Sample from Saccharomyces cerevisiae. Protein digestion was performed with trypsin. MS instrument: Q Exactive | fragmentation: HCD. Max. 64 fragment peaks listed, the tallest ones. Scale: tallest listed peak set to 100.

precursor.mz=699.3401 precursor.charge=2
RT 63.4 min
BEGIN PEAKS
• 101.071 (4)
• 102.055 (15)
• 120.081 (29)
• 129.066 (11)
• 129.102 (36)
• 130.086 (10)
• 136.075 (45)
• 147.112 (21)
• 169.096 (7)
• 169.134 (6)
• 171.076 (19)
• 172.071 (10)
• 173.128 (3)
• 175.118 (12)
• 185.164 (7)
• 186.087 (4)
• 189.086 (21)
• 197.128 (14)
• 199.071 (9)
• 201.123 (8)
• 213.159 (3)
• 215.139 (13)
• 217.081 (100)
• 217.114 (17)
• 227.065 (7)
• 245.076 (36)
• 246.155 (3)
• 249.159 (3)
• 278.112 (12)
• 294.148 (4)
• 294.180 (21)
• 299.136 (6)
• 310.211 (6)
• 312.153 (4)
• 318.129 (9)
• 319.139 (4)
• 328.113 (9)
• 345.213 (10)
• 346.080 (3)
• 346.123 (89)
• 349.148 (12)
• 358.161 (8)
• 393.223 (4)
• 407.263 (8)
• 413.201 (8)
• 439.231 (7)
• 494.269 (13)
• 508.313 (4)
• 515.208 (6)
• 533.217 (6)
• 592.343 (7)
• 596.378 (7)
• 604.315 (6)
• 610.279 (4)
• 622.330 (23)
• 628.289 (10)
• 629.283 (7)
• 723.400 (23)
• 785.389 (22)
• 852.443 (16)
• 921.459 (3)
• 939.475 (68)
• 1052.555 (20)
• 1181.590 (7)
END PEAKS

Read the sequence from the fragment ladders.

A precursor at m/z 699.3401 with charge 2+ means a neutral mass of 1396.666 Da.

The y series is read from the C-terminus and starts from water plus a proton (19.018):
y1 147.112: +128.094 = K
y2 294.180: +147.068 = F
y3 407.263: +113.083 = L/I
y4 508.313: +101.050 = T
y6 723.400: +215.087 = a gap consistent with N + T, or Q + S
y7 852.443: +129.043 = E
y8 939.475: +87.032 = S
y9 1052.555: +113.080 = L/I
y10 1181.590: +129.035 = E
Mass difference, last y ion to MH+: 216.08 = a gap consistent with D + T, or E + S

b series, read from the N-terminus, starting from a proton (1.007):
b2 217.081: +216.074 = a gap consistent with D + T, or E + S
b3 346.123: +129.042 = E

Together the steps give <216.074>ELSE<215.087>TLFK, with each open stretch written as its mass. Each L may be isoleucine.

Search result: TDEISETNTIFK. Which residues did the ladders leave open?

216.074 = TD (calculated 216.075)
215.087 = TN (calculated 215.091)
Peptide mass: 1396.672 Da (calculated).

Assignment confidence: 0.99
Ions assigned: 102.055 (E immonium), 120.081 (F immonium), 129.102 (y1-H2O), 130.086 (y1-NH3), 147.112 (y1), 173.128 (internal IS-CO), 189.086 (a2), 197.128 (internal TI-H2O), 199.071 (b2-H2O), 201.123 (internal IS), 215.139 (internal TI), 217.081 (b2), 227.065 (internal DE-H2O), 245.076 (internal DE), 294.180 (y2), 318.129 (a3), 328.113 (b3-H2O), 346.123 (b3), 358.161 (internal DEI), 407.263 (y3), 508.313 (y4), 723.400 (y6), 852.443 (y7), 921.459 (y8-H2O), 939.475 (y8), 1052.555 (y9), 1181.590 (y10)